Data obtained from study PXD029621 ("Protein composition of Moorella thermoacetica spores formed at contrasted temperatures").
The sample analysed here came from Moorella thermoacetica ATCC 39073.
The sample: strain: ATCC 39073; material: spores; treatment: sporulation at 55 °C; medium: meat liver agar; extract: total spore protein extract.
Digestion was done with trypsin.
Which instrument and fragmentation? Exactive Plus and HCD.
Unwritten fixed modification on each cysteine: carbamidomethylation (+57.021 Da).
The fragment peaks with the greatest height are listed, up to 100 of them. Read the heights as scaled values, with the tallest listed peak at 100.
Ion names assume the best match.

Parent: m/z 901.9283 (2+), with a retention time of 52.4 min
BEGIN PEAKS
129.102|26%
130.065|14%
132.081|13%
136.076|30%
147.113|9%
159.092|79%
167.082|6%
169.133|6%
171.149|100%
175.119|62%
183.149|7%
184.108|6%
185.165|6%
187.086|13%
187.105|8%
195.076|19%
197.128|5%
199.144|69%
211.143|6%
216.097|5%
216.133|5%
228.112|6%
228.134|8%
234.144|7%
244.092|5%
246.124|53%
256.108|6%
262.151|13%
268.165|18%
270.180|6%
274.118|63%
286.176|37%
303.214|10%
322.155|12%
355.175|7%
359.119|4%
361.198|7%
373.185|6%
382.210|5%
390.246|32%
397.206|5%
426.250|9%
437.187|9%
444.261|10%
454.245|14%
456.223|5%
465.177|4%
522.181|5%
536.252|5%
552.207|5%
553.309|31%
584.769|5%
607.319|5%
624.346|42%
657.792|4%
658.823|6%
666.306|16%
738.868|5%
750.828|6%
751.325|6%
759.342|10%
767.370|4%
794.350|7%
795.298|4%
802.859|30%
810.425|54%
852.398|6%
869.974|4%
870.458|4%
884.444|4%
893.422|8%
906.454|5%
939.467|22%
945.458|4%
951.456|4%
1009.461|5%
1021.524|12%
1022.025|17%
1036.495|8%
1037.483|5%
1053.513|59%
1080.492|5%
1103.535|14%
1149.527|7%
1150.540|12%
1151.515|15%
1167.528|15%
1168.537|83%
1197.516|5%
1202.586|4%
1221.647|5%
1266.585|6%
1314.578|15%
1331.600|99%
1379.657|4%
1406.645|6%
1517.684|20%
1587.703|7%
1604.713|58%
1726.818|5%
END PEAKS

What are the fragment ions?
175.119 → y(1) +R
303.214 → y(2) +K
390.246 → y(3) +S
553.309 → y(4) +Y
624.346 → y(5) +A
810.425 → y(6) +W
939.467 → y(7) +E
1053.513 → y(8) +N
1168.537 → y(9) +D
584.769 → y(9)(2+)
1331.600 → y(10) +Y
666.306 → y(10)(2+)
1517.684 → y(11) +W
759.342 → y(11)(2+)
1604.713 → y(12) +S
802.859 → y(12)(2+)
852.398 → y(13)(2+) +V
199.144 → b(2) +VV
286.176 → b(3) +S
607.319 → y(5)-NH3
1151.515 → y(9)-NH3
1314.578 → y(10)-NH3
657.792 → y(10)-NH3(2+)
750.828 → y(11)-NH3(2+)
794.350 → y(12)-NH3(2+)
268.165 → b(3)-H2O
454.245 → b(4)-H2O
171.149 → a(2)
893.422 → precursor-NH3(2+)
216.097 → int. NE-CO
216.133 → int. SK
244.092 → int. NE
246.124 → int. SW-CO
256.108 → int. SW-H2O
274.118 → int. SW
355.175 → int. VSW-H2O
359.119 → int. DNE
373.185 → int. VSW
465.177 → int. WYD
522.181 → int. YDNE
536.252 → int. VSWY
552.207 → int. SWYD
136.076 → Imm-Y
159.092 → Imm-W
751.325 → y(11)-NH3(2+) iso1

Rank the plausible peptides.
VVSWYDNEWAYSKR - confident

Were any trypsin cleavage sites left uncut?
1, after K13.

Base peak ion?
For m/z 171.149, the assignment is a(2): the first 2 residues (VV), charge 1+, minus CO.